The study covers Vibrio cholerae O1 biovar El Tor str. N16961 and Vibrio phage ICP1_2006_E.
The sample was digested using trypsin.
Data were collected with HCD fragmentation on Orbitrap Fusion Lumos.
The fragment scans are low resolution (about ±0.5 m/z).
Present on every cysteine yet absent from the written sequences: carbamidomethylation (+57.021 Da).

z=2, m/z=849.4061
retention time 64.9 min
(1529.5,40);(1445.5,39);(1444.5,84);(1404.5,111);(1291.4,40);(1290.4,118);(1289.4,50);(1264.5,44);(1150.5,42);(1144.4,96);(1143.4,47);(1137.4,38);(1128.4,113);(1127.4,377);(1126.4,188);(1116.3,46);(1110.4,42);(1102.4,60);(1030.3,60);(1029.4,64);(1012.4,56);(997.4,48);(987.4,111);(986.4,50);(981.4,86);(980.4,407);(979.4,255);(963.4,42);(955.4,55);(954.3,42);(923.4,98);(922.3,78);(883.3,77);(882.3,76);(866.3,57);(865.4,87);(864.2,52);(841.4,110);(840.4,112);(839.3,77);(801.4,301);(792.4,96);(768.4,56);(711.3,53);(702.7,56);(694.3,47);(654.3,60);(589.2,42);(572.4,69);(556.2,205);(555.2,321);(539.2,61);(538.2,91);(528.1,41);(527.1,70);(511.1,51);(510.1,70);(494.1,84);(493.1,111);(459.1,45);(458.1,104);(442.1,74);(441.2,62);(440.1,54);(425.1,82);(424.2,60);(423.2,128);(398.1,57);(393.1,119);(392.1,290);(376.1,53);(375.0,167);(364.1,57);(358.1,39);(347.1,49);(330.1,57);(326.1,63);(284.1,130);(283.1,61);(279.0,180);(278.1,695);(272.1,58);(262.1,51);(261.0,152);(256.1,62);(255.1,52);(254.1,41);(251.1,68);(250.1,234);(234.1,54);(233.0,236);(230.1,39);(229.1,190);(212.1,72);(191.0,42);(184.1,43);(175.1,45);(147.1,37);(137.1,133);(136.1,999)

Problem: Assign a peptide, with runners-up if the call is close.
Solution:
1) YNNYFGGGNRPWRP [high, 99%]

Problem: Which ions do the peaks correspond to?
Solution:
278.1	b2
555.2	b4 or y4
392.1	b3
979.4	y9-NH3
250.1	a2
1126.4	b10-NH3
375.0	b3-NH3
261.0	b2-NH3
840.4	prec-H2O++
987.4	b9
458.1	y3
538.2	b4-NH3
865.4	y7-NH3
922.3	y8-NH3
882.3	y7
527.1	a4
441.2	y3-NH3
272.1	y2
866.3	y7-NH3 isotope
364.1	a3
711.3	y5
376.1	b3-NH3 isotope
255.1	y2-NH3
1143.4	b10
694.3	y5-NH3
254.1	y2-H2O

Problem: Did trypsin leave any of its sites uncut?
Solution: No.